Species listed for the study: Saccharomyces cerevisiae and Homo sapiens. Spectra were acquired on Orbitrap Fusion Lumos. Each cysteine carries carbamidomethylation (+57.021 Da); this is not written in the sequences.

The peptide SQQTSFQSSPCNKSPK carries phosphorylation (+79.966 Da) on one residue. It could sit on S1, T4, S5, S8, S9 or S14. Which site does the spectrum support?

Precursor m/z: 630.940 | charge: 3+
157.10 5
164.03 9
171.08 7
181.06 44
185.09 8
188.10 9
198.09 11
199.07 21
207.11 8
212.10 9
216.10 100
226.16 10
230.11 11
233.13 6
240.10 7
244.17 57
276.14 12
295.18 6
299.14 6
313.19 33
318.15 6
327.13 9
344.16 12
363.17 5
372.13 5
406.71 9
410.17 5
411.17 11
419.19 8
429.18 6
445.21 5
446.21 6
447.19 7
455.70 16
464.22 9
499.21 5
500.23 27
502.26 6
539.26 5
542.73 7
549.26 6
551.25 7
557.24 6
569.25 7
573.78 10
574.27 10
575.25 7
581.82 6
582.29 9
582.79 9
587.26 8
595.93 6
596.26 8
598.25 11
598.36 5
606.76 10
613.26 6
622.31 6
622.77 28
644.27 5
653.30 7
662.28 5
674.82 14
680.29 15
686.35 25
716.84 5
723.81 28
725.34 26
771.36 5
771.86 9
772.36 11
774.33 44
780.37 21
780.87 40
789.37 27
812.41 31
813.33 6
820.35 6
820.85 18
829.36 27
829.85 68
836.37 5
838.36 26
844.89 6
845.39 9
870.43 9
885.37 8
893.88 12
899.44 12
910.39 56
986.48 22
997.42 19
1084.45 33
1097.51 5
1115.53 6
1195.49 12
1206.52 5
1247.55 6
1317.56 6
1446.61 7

Supporting ion data: y3 at 411.17, y7 2+ at 455.70 and y7 at 910.39. Fit: S14, not S9. There is a fit between y7 2+ at 455.70, y7 at 910.39 and y8 at 997.42 and S14, and none between y7 2+ at 455.70, y7 at 910.39 and y8 at 997.42 and S8. The site that agrees with y7 at 910.39, y8 at 997.42 and y9 at 1084.45 is S14 and not S5. Answer: S14 (SQQTSFQSSPCNKS(ph)PK).

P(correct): 99%
What each peak is: 157.10 = y3-H3PO4 2+, 185.09 = int SP, 188.10 = a2, 198.09 = b2-H2O, 199.07 = b2-NH3, 212.10 = int QT-H2O, 216.10 = b2, 226.16 = y2-H2O, 230.11 = int QT, 244.17 = y2, 276.14 = int FQ, 313.19 = y3-H3PO4, 327.13 = b3-NH3, 344.16 = b3, 363.17 = int SFQ, 372.13 = int PCN, 406.71 = y7-H3PO4 2+, 411.17 = y3, 445.21 = b4, 447.19 = y7-NH3 2+, 455.70 = y7 2+, 464.22 = int QTSF, 499.21 = y8 2+, 500.23 = int PCNK, 539.26 = y4, 542.73 = y9 2+, 598.25 = y10-NH3 2+, 606.76 = y10 2+, 653.30 = y5, 662.28 = b6-NH3, 674.82 = y12-H3PO4 2+, 680.29 = y11 2+, 723.81 = y12 2+, 725.34 = y13-H3PO4 2+, 774.33 = y13 2+, 812.41 = y7-H3PO4, 813.33 = y6, 829.36 = y14-H2O 2+, 829.85 = y14-NH3 2+, 838.36 = y14 2+, 893.88 = y15-NH3 2+, 899.44 = y8-H3PO4, 910.39 = y7, 986.48 = y9-H3PO4, 997.42 = y8, 1084.45 = y9, 1195.49 = y10-NH3, 1446.61 = y12